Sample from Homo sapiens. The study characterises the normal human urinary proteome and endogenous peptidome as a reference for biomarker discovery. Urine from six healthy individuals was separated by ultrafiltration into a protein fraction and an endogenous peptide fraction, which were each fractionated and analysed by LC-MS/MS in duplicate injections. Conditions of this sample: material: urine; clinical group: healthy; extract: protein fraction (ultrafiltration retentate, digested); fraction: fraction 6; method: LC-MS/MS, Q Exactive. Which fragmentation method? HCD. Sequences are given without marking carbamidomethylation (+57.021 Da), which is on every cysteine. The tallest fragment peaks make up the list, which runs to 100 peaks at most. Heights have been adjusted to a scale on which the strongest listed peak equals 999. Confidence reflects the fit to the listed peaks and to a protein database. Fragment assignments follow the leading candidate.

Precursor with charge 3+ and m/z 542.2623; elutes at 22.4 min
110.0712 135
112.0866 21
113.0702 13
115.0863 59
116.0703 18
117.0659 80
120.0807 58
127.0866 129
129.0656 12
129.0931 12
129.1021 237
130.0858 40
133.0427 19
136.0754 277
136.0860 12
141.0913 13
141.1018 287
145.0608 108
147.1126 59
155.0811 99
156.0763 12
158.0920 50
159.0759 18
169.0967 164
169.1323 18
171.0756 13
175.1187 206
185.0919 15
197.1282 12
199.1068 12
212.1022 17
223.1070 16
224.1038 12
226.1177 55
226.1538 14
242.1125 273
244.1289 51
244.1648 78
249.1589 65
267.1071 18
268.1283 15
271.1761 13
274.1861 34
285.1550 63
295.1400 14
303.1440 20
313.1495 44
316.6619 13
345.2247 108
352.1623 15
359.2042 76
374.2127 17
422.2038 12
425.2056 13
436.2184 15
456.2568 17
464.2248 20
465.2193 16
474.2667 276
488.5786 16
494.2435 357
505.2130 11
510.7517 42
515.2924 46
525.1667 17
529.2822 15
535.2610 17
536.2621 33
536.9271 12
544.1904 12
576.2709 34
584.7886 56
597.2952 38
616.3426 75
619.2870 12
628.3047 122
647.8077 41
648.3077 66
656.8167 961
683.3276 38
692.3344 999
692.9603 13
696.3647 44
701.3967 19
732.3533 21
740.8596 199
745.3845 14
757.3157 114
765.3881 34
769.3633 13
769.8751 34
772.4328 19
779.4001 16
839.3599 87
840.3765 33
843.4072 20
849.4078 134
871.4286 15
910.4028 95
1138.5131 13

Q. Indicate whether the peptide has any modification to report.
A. Nope.

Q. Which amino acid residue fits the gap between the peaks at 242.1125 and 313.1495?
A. A difference of 71.0370 is observed; it matches alanine (A), residue mass 71.0371.

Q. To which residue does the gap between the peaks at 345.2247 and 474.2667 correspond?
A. Observed difference: 129.0420. Matching residue: glutamate (E). Residue mass: 129.0426.

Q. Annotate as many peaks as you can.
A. 175.1187: y1; 345.2247: y3; 474.2667: y4; 849.4078: y7; 425.2056: y7 2+; 584.7886: y9 2+; 628.3047: y10 2+; 656.8167: y11 2+; 692.3344: y12 2+; 740.8596: y13 2+; 494.2435: y13 3+; 769.3633: y14 2+; 145.0608: b2; 242.1125: b3; 313.1495: b4; 158.0920: y1-NH3; 271.1761: y2-NH3; 456.2568: y4-H2O; 647.8077: y11-H2O 2+; 648.3077: y11-NH3 2+; 683.3276: y12-H2O 2+; 732.3533: y13-NH3 2+; 224.1038: b3-H2O; 295.1400: b4-H2O; 352.1623: b5-H2O; 117.0659: a2; 285.1550: a4; 536.2621: prec-H2O 3+; 127.0866: internal GP-CO; 129.0656: internal AG; 141.1018: internal PA-CO; 155.0811: internal GP; 169.0967: internal PA; 226.1177: internal GPA; 464.2248: internal GSYR; 112.0866: immonium R-NH3; 136.0754: immonium Y

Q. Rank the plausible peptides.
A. {"SGPAGSYRPYDEGLR": "99%"}